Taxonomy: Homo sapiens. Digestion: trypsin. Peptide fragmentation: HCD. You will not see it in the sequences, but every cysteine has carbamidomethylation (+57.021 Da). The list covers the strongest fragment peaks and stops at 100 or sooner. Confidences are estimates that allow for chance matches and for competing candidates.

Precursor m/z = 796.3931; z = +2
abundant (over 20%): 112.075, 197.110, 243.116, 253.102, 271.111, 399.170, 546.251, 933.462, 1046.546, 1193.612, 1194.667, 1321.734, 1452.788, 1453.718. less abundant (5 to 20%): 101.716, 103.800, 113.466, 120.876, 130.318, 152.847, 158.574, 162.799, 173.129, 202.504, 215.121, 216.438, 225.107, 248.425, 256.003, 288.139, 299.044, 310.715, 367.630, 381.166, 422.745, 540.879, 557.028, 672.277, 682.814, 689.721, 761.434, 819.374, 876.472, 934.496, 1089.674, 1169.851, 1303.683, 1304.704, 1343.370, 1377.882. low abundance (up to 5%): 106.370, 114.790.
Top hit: [Acetyl]-PMQFLGDEETVRK (very likely, 90%)
Mods: acetylation on the N-terminus
Elemental formula: C69H110N18O23S
Monoisotopic mass: 1590.7712 Da
Error: +0.3 ppm
Share of listed intensity explained: 47%
Bonds covered: 4 of 12
Observed mass: 1590.772 Da
Stretches of unproven order: P1-M2, G6-K13
Assigned peaks:
933.462 → y8
1046.546 → y9
1193.612 → y10
271.111 → b2
399.170 → b3
253.102 → b2-H2O
112.075 → a1
243.116 → a2